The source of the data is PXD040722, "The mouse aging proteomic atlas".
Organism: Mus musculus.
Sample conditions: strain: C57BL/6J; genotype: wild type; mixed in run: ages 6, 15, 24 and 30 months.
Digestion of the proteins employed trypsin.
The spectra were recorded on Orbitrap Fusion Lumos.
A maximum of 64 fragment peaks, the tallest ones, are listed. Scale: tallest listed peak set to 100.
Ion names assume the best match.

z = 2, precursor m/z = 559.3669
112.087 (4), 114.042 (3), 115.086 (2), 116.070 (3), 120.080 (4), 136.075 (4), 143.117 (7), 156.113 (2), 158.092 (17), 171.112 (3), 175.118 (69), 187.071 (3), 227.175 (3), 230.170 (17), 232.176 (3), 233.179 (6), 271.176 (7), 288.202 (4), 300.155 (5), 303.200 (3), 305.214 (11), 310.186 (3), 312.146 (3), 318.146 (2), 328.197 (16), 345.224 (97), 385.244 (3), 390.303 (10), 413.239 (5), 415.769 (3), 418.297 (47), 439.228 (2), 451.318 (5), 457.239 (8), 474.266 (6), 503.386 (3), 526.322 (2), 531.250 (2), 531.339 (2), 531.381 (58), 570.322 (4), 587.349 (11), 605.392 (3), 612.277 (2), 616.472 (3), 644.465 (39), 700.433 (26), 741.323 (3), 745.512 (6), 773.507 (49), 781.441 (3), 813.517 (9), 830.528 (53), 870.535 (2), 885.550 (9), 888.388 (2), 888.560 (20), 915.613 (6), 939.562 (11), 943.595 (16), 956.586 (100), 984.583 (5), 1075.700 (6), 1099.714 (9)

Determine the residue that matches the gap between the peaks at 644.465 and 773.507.
The spacing comes out at 129.042. That corresponds to glutamate (E), residue mass 129.043.

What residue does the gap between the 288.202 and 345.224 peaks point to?
The match is glycine (G): gap 57.022, residue mass 57.021.

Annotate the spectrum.
y1 at 175.118 | y2 at 288.202 | y3 at 345.224 | y4 at 474.266 | y5 at 587.349 | y6 at 700.433 | b1 at 418.297 | b2 at 531.381 | b3 at 644.465 | b4 at 773.507 | b5 at 830.528 | y1-NH3 at 158.092 | y2-NH3 at 271.176 | y3-NH3 at 328.197 | y4-NH3 at 457.239 | y5-NH3 at 570.322 | a1 at 390.303 | a2 at 503.386 | a3 at 616.472 | a4 at 745.512 | int(GI-CO) at 143.117 | int(GI) at 171.112 | int(EG) at 187.071 | int(II) at 227.175 | int(IEG) at 300.155 | int(IIEG) at 413.239 | imm(R-NH3) at 112.087 | whole tag at 305.214

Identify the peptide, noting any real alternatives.
(+304.21)-LIIEGIR, fairly confident, 95%

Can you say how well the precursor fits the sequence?
Taking 559.3668 as the calculated m/z, the error equals +0.1 ppm.